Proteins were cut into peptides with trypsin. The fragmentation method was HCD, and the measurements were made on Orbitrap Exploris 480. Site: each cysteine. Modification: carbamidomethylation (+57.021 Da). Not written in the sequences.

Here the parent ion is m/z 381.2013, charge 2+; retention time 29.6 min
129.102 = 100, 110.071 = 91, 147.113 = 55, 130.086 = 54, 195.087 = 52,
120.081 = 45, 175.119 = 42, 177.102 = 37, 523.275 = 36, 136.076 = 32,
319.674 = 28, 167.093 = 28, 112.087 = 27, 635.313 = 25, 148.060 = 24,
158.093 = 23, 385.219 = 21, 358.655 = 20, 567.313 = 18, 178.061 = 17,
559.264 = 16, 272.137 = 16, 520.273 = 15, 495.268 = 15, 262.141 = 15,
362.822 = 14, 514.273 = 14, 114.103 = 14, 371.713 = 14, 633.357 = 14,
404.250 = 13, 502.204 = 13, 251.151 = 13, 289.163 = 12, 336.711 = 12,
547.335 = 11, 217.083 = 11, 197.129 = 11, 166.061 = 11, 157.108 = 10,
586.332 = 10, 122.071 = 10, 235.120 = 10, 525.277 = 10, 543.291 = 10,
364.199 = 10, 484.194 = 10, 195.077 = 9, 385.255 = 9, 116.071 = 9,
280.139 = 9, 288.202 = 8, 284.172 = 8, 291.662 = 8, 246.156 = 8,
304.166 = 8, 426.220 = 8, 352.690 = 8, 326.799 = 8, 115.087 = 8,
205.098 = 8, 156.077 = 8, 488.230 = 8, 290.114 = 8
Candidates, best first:
#1 GHYSGLK	secure
Mods: none
Error: +1.7 ppm
Bonds covered: 5 of 6
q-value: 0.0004
What each peak is:
* 129.10 = y1-H2O
* 110.07 = imm(H)
* 147.11 = y1
* 130.09 = y1-NH3
* 195.09 = b2
* 136.08 = imm(Y)
* 167.09 = a2
* 567.31 = y5
* 404.25 = y4
* 502.20 = b5
* 484.19 = b5-H2O
* 352.69 = y6^2